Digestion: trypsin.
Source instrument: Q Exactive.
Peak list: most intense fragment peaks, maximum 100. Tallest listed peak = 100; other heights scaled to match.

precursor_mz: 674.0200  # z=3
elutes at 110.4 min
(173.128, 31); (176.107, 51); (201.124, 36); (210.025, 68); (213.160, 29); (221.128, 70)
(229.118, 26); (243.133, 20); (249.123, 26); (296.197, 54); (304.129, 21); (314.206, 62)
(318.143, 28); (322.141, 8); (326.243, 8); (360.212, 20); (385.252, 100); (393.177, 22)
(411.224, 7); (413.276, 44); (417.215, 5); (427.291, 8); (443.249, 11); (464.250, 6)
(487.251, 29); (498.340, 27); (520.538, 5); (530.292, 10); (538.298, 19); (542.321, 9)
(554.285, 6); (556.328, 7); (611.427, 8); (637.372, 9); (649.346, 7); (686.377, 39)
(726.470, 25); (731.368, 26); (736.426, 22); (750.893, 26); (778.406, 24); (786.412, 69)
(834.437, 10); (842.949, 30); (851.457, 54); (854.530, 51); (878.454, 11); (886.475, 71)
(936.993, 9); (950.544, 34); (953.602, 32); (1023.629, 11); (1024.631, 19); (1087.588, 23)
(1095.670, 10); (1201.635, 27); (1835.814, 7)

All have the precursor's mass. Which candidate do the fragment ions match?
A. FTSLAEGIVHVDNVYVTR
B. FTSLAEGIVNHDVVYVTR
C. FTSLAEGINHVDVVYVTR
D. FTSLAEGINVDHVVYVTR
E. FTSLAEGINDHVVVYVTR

Choose C, FTSLAEGINHVDVVYVTR.

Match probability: 99%
Annotation: 886.475 is y16^2+ | 221.128 is a2 | 786.412 is y14^2+ | 851.457 is y7 | 686.377 is y12^2+ | 950.544 is y8 | 842.949 is y15^2+ | 318.143 is b3-18 | 1201.635 is y10 | 249.123 is b2 | 750.893 is y13^2+ | 1087.588 is y9 | 736.426 is y6 | 360.212 is y6-17^2+ | 538.298 is y4 | 834.437 is y7-17 | 936.993 is y17^2+ | 637.372 is y5 | 649.346 is y11-17^2+
Probably mixed in: YSAAVQNLIPLR, 2+, precursor 672.89. Ions: 322.141 is b3 | 385.252 is y3 | 393.177 is b4 | 498.340 is y4 | 611.427 is y5 | 1023.629 is y9